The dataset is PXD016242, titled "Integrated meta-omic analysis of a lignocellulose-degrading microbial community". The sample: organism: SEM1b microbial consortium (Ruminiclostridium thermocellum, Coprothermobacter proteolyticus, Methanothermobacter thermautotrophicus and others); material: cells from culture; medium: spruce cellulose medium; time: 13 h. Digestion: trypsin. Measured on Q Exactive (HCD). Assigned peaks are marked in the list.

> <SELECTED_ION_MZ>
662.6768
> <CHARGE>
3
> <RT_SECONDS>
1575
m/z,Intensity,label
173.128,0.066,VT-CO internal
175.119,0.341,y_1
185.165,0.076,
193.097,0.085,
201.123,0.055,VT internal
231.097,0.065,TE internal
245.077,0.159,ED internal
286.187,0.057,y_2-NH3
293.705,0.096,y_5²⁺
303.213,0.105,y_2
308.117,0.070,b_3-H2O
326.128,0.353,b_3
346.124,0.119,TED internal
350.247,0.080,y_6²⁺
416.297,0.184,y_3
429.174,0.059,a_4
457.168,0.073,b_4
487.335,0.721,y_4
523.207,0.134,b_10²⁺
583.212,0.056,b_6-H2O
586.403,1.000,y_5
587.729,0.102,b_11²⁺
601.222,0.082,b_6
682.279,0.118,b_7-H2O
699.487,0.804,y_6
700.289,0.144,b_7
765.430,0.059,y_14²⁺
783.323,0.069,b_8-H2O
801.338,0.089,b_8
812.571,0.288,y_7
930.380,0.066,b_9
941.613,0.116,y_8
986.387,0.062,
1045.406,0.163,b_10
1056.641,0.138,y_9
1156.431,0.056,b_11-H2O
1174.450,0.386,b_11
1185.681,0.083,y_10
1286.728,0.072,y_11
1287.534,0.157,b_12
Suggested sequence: MGHMGSVTEDELLVALKR [high]
Modifications: none
Intensity explained: 97%
From protein: Alanine--glyoxylate aminotransferase 1 (COPRO5265_1352, B5Y5X4)
Position in protein: 335-352
Taxon: Coprothermobacter proteolyticus
Precursor neutral mass: 1985.009 Da
Order not fixed by the main ion series: M1-H3, G5-S6